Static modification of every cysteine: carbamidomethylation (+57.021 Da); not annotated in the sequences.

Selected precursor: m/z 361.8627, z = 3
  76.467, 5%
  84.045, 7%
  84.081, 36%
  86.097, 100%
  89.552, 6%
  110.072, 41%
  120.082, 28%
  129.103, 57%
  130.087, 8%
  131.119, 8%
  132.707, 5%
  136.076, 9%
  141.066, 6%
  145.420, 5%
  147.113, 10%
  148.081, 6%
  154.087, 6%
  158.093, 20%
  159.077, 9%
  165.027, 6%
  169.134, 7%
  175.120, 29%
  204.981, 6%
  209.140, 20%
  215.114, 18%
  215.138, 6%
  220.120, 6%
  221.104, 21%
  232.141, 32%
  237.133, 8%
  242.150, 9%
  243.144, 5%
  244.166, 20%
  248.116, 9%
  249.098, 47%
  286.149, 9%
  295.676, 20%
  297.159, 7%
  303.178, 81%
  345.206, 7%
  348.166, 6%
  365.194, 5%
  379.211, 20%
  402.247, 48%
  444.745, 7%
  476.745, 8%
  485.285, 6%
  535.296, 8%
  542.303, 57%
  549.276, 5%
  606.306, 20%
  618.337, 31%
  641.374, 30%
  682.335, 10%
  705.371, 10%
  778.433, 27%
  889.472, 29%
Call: LQHVGM(ox)VAGR 99%
Modifications: oxidation on M6 | Precursor error: +0.7 ppm | Backbone bonds with an ion: 8 of 9 | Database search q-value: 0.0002 | Species: Sordaria macrospora | Residues the ladder does not order: L1-Q2
Peak labels: 84.05 imm(Q-NH3), 86.10 imm(L/I), 110.07 imm(H), 158.09 y1-NH3, 175.12 y1, 209.14 int(HV-CO), 215.11 y2-NH3, 232.14 y2, 237.13 int(HV), 242.15 b2, 286.15 y3-NH3, 303.18 y3, 365.19 int(QHV), 379.21 b3, 402.25 y4, 485.29 y5-CH4SO, 535.30 b5, 542.30 y6-CH4SO, 549.28 y5, 606.31 y6, 618.34 b6-CH4SO, 641.37 y7-CH4SO, 682.34 b6, 705.37 y7, 778.43 y8-CH4SO

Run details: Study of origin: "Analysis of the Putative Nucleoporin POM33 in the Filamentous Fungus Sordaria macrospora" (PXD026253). Species sampled: Sordaria macrospora. Conditions of this sample: material: mycelium; medium: biomalt maize medium (BMM), liquid; time: 3 days growth; extract: anti-TagRFP-T pulldown, in-gel tryptic digest. Peptides were produced with trypsin as the protease. Mass spectrometer: Q Exactive HF. Fragment peaks have been charge-reduced to 1+ wherever their charge could be determined.